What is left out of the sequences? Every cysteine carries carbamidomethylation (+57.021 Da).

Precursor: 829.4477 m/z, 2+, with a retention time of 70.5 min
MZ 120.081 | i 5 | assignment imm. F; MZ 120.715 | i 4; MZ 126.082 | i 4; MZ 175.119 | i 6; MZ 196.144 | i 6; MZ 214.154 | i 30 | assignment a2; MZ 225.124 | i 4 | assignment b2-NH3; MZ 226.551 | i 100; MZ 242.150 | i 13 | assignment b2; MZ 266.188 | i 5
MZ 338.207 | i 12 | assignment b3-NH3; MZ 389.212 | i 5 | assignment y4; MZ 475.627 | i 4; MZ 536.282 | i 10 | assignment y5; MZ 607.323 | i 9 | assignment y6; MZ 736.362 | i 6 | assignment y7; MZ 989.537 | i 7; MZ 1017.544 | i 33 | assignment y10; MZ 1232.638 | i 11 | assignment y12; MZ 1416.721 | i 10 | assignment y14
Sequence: QILATNPALEAFGNAK - fairly high, 90%
Modifications: none | Precursor mass error: -1.6 ppm | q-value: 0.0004 | Source protein: Myosin 5 (FOMPIDRAFT_100965, S8DW45) | Residues: 212-227 | Measured neutral mass: 1656.881 Da

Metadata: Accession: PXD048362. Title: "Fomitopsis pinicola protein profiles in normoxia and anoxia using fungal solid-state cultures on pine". The biological material was derived from Fomitopsis pinicola. Protease used: trypsin. Mass spectrometer: Orbitrap Exploris 480.